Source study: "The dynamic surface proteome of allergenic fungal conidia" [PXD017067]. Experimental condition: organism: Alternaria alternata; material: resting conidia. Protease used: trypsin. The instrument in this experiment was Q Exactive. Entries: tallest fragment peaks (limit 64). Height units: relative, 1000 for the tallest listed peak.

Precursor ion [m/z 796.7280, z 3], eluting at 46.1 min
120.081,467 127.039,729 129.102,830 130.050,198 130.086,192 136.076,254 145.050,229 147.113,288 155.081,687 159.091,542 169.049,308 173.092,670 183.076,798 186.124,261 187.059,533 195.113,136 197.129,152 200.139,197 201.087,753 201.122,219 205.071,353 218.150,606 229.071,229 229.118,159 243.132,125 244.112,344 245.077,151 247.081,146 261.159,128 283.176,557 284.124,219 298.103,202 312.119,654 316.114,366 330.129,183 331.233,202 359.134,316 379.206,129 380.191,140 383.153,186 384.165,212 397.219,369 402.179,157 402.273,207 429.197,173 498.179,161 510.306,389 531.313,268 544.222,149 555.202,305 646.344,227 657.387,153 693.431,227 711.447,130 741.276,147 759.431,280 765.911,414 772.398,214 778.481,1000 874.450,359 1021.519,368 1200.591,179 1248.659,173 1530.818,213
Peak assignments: 147.113: y1 +K, 218.150: y2 +A, 331.233: y3 +I, 402.273: y4 +A, 531.313: y5 +E, 646.344: y6 +D, 759.431: y7 +I, 874.450: y8 +D, 1021.519: y9 +F, 1530.818: y14, 765.911: y14++, 201.087: b2 +EA, 330.129: b3 +E, 129.102: y1-H2O, 130.086: y1-NH3, 200.139: y2-H2O, 201.122: y2-NH3, 183.076: b2-H2O, 312.119: b3-H2O, 383.153: b4-H2O, 498.179: b5-H2O, 555.202: b6-H2O, 741.276: b7-H2O, 173.092: a2, 155.081: int(PG), 186.124: int(GK), 197.129: int(VP), 229.118: int(DI), 245.077: int(DE), 261.159: int(LF), 283.176: int(PGK), 298.103: int(EAD-H2O), 316.114: int(EAD), 359.134: int(DGW), 397.219: int(PGKN), 429.197: int(IDEA), 510.306: int(PGKNL), 120.081: immonium F, 159.091: immonium W
Candidate: EAEADGWVPGKNLFDIDEAIAK (0.99)
Modifications: none
Chemical formula: C107H162N26O36
Backbone bonds with an ion: 12 of 21
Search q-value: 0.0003
Protein: Ketol-acid reductoisomerase, mitochondrial (AA0117_g5311, A0A177DJC9)
Residues: 122-143